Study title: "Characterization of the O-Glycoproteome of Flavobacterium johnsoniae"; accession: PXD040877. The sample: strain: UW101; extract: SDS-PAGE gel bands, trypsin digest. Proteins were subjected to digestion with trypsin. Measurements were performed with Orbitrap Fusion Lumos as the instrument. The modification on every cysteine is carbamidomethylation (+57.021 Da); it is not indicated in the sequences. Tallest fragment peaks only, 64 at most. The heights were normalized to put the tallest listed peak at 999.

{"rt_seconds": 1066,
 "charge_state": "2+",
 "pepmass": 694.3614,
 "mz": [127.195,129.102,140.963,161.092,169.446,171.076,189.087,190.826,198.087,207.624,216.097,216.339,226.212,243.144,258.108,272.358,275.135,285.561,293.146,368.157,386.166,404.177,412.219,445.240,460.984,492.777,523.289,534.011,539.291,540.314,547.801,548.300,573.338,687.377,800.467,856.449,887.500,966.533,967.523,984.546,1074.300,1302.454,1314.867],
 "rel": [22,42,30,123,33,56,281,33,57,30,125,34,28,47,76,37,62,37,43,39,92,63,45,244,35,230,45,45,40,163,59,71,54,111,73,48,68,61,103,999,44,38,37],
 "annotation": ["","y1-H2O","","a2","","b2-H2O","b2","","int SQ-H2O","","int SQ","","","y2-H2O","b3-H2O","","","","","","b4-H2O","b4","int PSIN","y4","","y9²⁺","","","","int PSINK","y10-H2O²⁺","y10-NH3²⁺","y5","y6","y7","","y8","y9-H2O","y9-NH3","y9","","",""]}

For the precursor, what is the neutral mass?
Take the m/z, subtract 1.00728, multiply what remains by 2, and you get 1386.708 Da.

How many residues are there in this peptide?
A total of 13 residues.

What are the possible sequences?
TSSQPSINKPSNK (firm)

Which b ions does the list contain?
b2 and b4.

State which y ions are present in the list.
y4, y5, y6, y7, y8 and y9.